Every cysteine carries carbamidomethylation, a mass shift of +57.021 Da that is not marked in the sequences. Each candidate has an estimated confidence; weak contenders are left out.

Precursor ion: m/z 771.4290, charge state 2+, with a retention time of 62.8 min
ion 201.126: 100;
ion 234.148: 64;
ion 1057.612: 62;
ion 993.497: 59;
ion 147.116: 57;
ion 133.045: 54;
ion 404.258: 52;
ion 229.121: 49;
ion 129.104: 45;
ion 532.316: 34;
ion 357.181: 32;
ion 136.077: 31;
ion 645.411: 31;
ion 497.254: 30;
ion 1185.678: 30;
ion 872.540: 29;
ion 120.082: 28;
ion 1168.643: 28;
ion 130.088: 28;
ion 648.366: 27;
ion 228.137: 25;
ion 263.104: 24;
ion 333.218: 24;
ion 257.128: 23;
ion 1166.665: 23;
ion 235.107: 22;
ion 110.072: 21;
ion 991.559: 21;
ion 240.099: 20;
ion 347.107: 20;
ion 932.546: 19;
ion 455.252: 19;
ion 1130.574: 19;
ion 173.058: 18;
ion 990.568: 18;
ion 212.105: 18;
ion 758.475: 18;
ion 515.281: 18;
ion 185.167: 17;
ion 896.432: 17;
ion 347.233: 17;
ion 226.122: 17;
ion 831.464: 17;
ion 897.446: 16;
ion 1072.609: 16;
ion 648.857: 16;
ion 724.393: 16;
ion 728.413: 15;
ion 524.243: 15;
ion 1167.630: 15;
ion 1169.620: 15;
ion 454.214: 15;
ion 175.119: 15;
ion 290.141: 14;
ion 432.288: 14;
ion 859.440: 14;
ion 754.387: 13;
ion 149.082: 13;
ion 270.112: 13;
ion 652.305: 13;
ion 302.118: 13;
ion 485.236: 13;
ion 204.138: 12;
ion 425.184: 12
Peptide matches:
#1 DLQQGQNLLQGLSK (99%)
Mods: none
Formula: C65H112N20O23
Monoisotopic mass: 1540.8209 Da
Precursor error: +14.6 ppm
Matched intensity: 49%
Backbone bonds with an ion: 11 of 13
Protein match: Helicase MOV-10 (MOV10, Q9HCE1)
Organism: Homo sapiens
Measured neutral mass: 1540.843 Da
Specificity: one end was not made by the enzyme
Order not fixed by the main ion series: D1-L2, G5-Q6
Peak annotations: 129.104 y1-H2O; 130.088 y1-NH3; 147.116 y1; 201.126 a2; 228.137 int(NL); 229.121 b2; 234.148 y2; 257.128 int(QQ); 347.233 y3; 357.181 b3; 404.258 y4; 485.236 b4; 515.281 y5-NH3; 532.316 y5; 648.366 y12-H2O++; 648.857 y12-NH3++; 652.305 b6-H2O; 758.475 y7; 872.540 y8; 897.446 b8; 1057.612 y10; 1168.643 y11-NH3; 1185.678 y11

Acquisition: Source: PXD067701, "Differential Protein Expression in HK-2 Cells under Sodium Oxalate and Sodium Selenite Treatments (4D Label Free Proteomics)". The sample originates from Homo sapiens. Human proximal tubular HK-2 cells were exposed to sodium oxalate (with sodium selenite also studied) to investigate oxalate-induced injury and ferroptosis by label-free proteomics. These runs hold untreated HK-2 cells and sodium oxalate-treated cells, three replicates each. Experimental condition: strain: HK-2; material: cells. Protease for the digest: trypsin. The peptide ions were fragmented by HCD; the mass spectrometer was Q Exactive.